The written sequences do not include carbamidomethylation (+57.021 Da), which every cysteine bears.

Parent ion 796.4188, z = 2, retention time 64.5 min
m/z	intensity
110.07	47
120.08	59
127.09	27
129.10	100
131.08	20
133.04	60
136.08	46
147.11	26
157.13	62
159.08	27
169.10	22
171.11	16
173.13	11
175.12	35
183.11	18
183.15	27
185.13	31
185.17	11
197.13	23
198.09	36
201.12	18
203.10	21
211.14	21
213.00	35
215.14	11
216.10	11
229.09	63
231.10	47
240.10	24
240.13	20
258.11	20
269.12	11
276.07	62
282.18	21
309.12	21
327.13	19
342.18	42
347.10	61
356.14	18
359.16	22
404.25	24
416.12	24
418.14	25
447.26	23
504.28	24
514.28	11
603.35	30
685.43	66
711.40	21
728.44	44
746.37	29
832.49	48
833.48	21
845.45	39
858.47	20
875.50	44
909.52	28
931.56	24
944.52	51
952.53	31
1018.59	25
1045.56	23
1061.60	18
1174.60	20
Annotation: 229.09 b2, 342.18 b3, 746.37 b6, 845.45 b7, 944.52 b8, 1045.56 b9, 1174.60 b10, 185.13 y2-H2O, 514.28 b9-H2O++, 120.08 imm(F)
Sequence: NNIKFEVVTEQSAL - high
Modifications: none
Formula: C70H114N18O24
Calculated monoisotopic mass: 1590.8253 Da
Precursor error: -1.4 ppm
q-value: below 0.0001
Protein: Saccharopine dehydrogenase NADP binding domain-containing protein (DPMN_088343, A0A9D4KTX7)
Precursor neutral mass: 1590.823 Da

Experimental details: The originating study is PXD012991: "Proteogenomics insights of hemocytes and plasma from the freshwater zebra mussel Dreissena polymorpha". The biological material was derived from Dreissena polymorpha. Proteins run briefly into SDS-PAGE, excised as a single band, trypsin digested; peptides analysed by LC-MS/MS on a Q Exactive HF. The proteins had been digested by trypsin.